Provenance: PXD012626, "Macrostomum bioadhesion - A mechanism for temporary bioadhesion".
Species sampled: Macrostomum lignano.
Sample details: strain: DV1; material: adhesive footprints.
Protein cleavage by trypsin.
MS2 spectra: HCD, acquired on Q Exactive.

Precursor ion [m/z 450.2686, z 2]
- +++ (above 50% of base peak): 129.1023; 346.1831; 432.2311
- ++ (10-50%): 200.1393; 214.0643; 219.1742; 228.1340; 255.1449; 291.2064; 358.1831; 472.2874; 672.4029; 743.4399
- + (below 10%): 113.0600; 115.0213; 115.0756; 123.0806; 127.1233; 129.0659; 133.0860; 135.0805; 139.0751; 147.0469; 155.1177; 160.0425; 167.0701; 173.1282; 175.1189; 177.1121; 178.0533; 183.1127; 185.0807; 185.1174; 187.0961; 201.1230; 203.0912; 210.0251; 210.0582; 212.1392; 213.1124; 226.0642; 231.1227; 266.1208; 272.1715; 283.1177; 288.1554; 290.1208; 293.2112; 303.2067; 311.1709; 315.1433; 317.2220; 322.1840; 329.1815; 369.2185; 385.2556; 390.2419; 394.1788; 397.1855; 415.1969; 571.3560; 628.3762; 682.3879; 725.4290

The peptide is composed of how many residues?
8 residues.

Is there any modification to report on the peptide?
Yes. Modification entry: carbamidomethylation on the N-terminus.

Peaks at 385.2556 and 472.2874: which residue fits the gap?
That is a gap of 87.0318, so it matches serine (S) (residue mass 87.0320).

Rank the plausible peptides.
(+57.02)-VATVSLPR
Match probability: 90%

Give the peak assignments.
129.1023 a1
173.1282 internal TV-CO
175.1189 y1
183.1127 internal TV-H2O
200.1393 a2
201.1230 internal TV
228.1340 b2
255.1449 y2-NH3
272.1715 y2
288.1554 internal TVS
311.1709 b3-H2O
329.1815 b3
385.2556 y3
472.2874 y4
571.3560 y5
672.4029 y6
743.4399 y7